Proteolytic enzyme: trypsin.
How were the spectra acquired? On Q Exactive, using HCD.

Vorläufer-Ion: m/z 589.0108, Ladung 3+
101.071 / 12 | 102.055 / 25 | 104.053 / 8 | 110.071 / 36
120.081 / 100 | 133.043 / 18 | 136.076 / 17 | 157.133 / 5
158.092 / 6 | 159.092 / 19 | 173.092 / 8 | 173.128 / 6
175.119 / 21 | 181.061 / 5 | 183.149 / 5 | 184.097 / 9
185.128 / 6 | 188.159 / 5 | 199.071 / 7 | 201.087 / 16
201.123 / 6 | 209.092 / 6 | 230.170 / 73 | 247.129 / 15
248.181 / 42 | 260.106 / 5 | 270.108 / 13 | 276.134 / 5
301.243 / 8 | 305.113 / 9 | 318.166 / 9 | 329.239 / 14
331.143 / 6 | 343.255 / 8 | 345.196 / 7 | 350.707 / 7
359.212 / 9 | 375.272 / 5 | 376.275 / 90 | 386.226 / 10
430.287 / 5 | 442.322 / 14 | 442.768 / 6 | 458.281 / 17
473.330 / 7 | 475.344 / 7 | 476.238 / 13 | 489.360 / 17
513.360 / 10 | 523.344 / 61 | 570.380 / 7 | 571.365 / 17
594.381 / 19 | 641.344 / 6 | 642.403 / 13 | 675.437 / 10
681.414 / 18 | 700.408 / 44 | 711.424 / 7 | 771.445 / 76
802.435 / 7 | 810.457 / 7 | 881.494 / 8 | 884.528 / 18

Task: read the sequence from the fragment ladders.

In neutral form, the 3+ precursor at m/z 589.0108 has a mass of 1764.011 Da.

y ladder, starting at 19.018 for water plus a proton, read from the C-terminus:
y1 376.275: +357.257 = K(+229.16)
y2 523.344: +147.069 = F
y3 594.381: +71.037 = A
y4 681.414: +87.033 = S
y5 810.457: +129.043 = E
y6 881.494: +71.037 = A
Intact peptide (MH+) less the final y ion: 883.52 = a stretch of undetermined residues

b series read N-terminus first; origin at a proton (1.007):
b1 359.212: +358.205 = E with the terminal +229.16
b2 458.281: +99.069 = V
b3 571.365: +113.084 = L/I
b4 700.408: +129.043 = E
b5 771.445: +71.037 = A
b6 884.528: +113.083 = L/I

Answer: the peptide is [TMT6plex]-EVIEAIAESAFK[TMT6plex], with calculated mass 1764.007 Da. The masses do not tell L from I, so that choice is not read from the ladders.

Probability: 0.99
Marked peaks: Imm-E 102.055; Imm-F 120.081; internal AI-CO 157.133; internal EA-CO 173.092; internal AI 185.128; internal EA 201.087; whole tag 230.170; b1 359.212; y1 376.275; a2 430.287; b2 458.281; y2 523.344; b3 571.365; y3 594.381; y4 681.414; b4 700.408; b5 771.445; y5 810.457; y6 881.494; b6 884.528